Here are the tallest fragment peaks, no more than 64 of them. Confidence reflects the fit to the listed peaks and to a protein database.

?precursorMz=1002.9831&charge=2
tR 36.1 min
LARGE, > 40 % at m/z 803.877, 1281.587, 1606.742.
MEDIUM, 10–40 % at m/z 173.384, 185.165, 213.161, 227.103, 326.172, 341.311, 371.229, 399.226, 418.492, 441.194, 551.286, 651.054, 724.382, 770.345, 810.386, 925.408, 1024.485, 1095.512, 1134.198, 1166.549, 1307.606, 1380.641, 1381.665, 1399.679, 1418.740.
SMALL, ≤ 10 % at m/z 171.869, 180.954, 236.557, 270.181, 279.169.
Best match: LVGEPEVDAAVDC[Carbamidomethyl]VGFEAK, 99%
Modified residues: carbamidomethylation on C13 | Precursor mass error: +0.3 ppm | Matched intensity: 76% | Cleavages seen: 11 of 18 | Protein match: Glutathione-independent formaldehyde dehydrogenase (fdhA, A0A0D8FW21) | Taxon: Ferrimicrobium acidiphilum | Precursor neutral mass: 2003.952 Da | Order taken from the database: L1-V2, P5-E6, C13-V14, G15-K19
Fragment matches:
1606.742,y15
803.877,y15²⁺
1281.587,y12
925.408,y8
1166.549,y11
185.165,a2
810.386,y7
1024.485,y9
1380.641,y13
1095.512,y10
399.226,b4
551.286,y5
213.161,b2
227.103,internal-EP
371.229,a4
724.382,b7
326.172,internal-PEV
270.181,b3

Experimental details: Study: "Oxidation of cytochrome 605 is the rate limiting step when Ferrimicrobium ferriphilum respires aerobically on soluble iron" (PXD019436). Sample: Ferrimicrobium acidiphilum DSM 19497. Sample details: strain: DSM 19497; material: cells. Protease for the digest: trypsin. These are HCD spectra acquired on Orbitrap Fusion.